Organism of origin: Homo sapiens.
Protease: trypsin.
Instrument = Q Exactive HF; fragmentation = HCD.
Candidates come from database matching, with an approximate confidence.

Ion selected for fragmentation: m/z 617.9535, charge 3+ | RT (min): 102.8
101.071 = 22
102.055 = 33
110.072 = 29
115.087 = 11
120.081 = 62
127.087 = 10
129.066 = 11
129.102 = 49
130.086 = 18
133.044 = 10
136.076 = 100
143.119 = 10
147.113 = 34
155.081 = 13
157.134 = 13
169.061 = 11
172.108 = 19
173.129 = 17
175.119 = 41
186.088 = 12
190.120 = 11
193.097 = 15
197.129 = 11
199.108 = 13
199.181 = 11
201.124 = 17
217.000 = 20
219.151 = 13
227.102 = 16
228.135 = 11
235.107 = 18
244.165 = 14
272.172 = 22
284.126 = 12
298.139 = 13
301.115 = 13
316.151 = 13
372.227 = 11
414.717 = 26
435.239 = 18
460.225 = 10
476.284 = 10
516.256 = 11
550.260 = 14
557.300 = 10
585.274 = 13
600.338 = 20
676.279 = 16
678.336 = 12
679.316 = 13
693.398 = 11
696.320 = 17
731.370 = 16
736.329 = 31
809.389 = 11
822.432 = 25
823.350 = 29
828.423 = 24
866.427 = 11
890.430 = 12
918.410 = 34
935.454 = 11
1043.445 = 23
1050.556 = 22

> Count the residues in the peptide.
17 residues.

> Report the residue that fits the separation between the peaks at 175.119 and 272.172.
Subtraction gives 97.053, which matches the residue mass of proline (P) (97.053).

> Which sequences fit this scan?
GPEPESVIGYSGEDYPR
P(correct): 99%

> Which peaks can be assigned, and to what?
175.119 (y1) | 272.172 (y2) | 435.239 (y3) | 550.260 (y4) | 679.316 (y5) | 736.329 (y6) | 823.350 (y7) | 1043.445 (y9) | 155.081 (b2) | 284.126 (b3) | 696.320 (b7) | 866.427 (b9) | 127.087 (a2) | 298.139 (ESV-H2O internal) | 316.151 (ESV internal) | 102.055 (immonium E) | 136.076 (immonium Y)

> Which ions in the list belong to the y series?
y1, y2, y3, y4, y5, y6, y7 and y9.

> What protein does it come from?
Neurofascin (NFASC, O94856), residues 810 to 826.

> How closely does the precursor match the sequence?
The calculated value is m/z 617.9514, and the resulting error is +3.5 ppm.

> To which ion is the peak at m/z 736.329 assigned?
The annotation at m/z 736.329 is y6, which stands for the last 6 residues (GEDYPR), charge 1+.